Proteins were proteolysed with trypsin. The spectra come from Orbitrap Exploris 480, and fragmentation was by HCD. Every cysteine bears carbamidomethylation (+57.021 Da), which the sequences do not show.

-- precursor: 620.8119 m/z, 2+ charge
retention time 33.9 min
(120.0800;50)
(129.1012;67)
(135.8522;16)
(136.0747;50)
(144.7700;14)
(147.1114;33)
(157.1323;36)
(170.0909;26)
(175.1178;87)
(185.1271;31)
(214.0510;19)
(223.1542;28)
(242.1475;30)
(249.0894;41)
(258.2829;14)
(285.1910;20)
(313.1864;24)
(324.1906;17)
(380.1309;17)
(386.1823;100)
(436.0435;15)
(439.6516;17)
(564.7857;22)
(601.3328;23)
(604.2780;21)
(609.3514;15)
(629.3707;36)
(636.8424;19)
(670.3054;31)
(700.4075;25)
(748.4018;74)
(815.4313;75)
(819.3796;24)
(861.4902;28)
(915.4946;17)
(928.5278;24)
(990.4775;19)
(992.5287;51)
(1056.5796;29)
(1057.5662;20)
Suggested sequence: TM[+15.9949]MIFGQGAIR (0.99)
PTMs: oxidation on M2
Calculated mass: 1239.6104 Da
Precursor error: -0.9 ppm
Bond coverage: 5 of 10
Neutral mass: 1239.609 Da
Annotated peaks: 175.1178 y1 | 601.3328 y6 | 748.4018 y7 | 861.4902 y8 | 992.5287 y9 | 249.0894 b2 | 380.1309 b3 | 242.1475 int(GAI) | 120.0800 immonium F